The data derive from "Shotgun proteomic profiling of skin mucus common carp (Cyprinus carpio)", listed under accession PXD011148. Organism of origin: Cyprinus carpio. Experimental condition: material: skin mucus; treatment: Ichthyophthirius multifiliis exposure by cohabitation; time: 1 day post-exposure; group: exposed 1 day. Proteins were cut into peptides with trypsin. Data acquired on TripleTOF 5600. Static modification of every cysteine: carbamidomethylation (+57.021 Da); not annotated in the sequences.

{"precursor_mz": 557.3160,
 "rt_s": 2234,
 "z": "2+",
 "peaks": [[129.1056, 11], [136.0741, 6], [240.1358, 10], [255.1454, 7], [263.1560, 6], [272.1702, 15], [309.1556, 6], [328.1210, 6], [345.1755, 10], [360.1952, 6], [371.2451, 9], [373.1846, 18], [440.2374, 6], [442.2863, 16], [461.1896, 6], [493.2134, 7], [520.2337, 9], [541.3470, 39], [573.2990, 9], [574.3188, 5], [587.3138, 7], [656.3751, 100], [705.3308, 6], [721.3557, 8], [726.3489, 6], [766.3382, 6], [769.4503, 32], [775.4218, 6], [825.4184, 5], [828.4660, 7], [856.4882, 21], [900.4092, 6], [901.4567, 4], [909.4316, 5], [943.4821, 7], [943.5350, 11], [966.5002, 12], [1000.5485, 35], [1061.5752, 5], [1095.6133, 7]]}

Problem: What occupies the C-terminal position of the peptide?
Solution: R, arginine.

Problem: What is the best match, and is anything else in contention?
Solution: LGSSIDVAVPR
Assignment confidence: confident, 99%
Also possible: none in contention

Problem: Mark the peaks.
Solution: y6 656.3751; y5 541.3470; y10 1000.5485; y7 769.4503; y8 856.4882; y2 272.1702; y9 943.5350; b4 345.1755; b3-H2O 240.1358; y3 371.2451; b6 573.2990; y2-NH3 255.1454

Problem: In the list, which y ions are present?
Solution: y2, y3, y5, y6, y7, y8, y9 and y10.

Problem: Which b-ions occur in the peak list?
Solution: b4 and b6.

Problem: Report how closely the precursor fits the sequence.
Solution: The calculated value is m/z 557.3168, and the resulting error is -1.4 ppm.

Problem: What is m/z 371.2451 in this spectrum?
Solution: m/z: 371.2451 | Ion: y3 | Description: the last 3 residues (VPR), charge 1+